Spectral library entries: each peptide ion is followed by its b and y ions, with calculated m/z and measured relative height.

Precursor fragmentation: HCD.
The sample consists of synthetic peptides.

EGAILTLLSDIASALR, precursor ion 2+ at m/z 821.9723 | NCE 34
175.119	100	y1
187.071	16	b2
258.108	27	b3
288.203	10	y2
371.193	21	b4
630.393	14	y6
945.536	18	y9
1058.620	16	y10
1159.668	17	y11

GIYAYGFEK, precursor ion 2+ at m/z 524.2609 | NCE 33
147.113	24	y1
171.113	25	b2
276.155	21	y2
322.158	1	y5++
334.176	15	b3
405.213	4	b4
423.224	17	y3
439.208	8	y7++
480.245	52	y4
625.298	4	b6
643.309	100	y5
714.346	86	y6
772.366	21	b7
877.409	94	y7

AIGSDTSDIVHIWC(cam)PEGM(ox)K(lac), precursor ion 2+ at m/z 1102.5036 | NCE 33
110.071	10	immonium H
185.128	31	b2
219.134	14	y1
242.150	14	b3
329.182	11	b4
444.209	35	b5
545.257	34	b6
632.289	30	b7
649.286	86	y5
672.807	14	y10++
938.416	72	y15++
981.932	100	y16++
1659.750	27	y13
1875.825	68	y15
1962.857	45	y16

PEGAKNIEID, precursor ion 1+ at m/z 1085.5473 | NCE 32
227.103	23	b2
284.124	57	b3
355.161	100	b4
483.256	91	b5
597.299	50	b6
710.383	84	b7
731.393	14	y6
839.426	85	b8
859.452	12	y8
952.510	51	b9

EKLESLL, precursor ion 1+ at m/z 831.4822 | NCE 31
245.186	17	y2
258.145	49	b2
371.229	100	b3
500.271	46	b4
574.345	13	y5
587.304	59	b5
700.388	66	b6

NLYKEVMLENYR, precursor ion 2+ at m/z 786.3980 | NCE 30
175.119	4	y1
228.134	46	b2
391.198	36	b3
452.225	11	y3
581.268	13	y4
591.303	31	y9++
648.335	18	b5
672.834	28	y10++
694.352	21	y5
729.376	5	y11++
825.392	54	y6
924.461	62	y7
1053.503	100	y8
1181.598	63	y9
1344.662	36	y10

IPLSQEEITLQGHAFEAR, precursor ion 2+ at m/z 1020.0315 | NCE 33
175.119	20	y1
211.144	44	b2
246.156	26	y2
324.228	10	b3
375.199	10	y3
411.260	10	b4
522.267	17	y4
539.319	8	b5
565.291	3	y10++
593.304	23	y5
668.361	8	b6
730.363	19	y6
750.876	3	y13++
787.385	60	y7
797.404	33	b7
814.905	3	y14++
858.421	14	y15++
910.488	7	b8
914.963	4	y16++
915.443	57	y8
963.489	33	y17++
1011.536	15	b9
1028.527	42	y9
1129.575	100	y10
1242.659	53	y11
1252.678	2	b11
1371.702	50	y12
1500.744	37	y13
1628.803	18	y14
1715.835	34	y15
1828.919	18	y16
1925.972	3	y17

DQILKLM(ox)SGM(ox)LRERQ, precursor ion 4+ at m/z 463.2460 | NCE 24
147.076	4	y1
244.093	32	b2
357.177	3	b3
418.209	2	y10+++
453.235	1	y7++
460.908	23	y11+++
496.751	7	y8++
498.602	74	y12+++
536.297	100	y13+++
568.636	3	b14+++
570.268	4	y9++
626.810	10	y10++
690.858	6	y11++

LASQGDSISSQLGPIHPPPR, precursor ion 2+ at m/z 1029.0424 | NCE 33
175.119	6	y1
185.128	6	b2
272.172	5	y2
369.224	13	y3
466.277	100	y4
572.267	2	b6
603.336	16	y5
643.354	2	y12++
659.299	2	b7
743.412	4	y14++
813.473	9	y7
870.494	23	y8
936.982	4	y18++
983.578	12	y9
1111.637	6	y10
1198.669	12	y11
1244.612	2	b13
1285.701	26	y12
1398.785	6	y13
1454.749	2	b15
1485.817	7	y14
1591.807	8	b16
1600.844	3	y15
1657.866	6	y16

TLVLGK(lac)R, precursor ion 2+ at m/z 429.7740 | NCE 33
175.119	26	y1
215.139	1	b2
273.174	1	y4++
314.207	23	b3
375.235	2	y2
427.292	1	b4
432.257	47	y3
484.313	1	b5
545.341	100	y4

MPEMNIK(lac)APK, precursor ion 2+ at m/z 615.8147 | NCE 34
147.113	32	y1
229.101	18	b2
244.166	100	y2
315.203	44	y3
358.143	47	b3
489.184	3	b4
494.236	2	b8++
515.319	43	y4
550.294	93	y9++
603.227	4	b5
628.403	22	y5
716.311	6	b6
742.446	44	y6
873.486	83	y7
916.427	3	b7
1002.529	78	y8
1099.582	54	y9

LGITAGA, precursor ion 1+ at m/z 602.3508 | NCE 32
147.076	58	y2
171.113	19	b2
218.114	43	y3
284.197	55	b3
319.161	100	y4
385.245	96	b4
456.282	57	b5
489.267	11	y6
513.303	17	b6

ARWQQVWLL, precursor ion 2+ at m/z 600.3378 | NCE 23
132.102	8	y1
228.146	5	b2
245.186	44	y2
335.675	3	b5++
385.209	11	b6++
414.225	3	b3
431.265	13	y3
478.248	67	b7++
530.334	1	y4
534.791	57	b8++
542.283	6	b4
658.392	2	y5
670.342	14	b5
769.410	70	b6
955.490	100	b7
972.530	2	y7
1068.574	19	b8

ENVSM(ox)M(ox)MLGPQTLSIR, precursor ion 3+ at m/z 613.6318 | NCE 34
175.119	99	y1
288.203	14	y2
375.235	30	y3
748.867	100	y13++
798.401	50	y14++
814.478	19	y7
855.423	80	y15++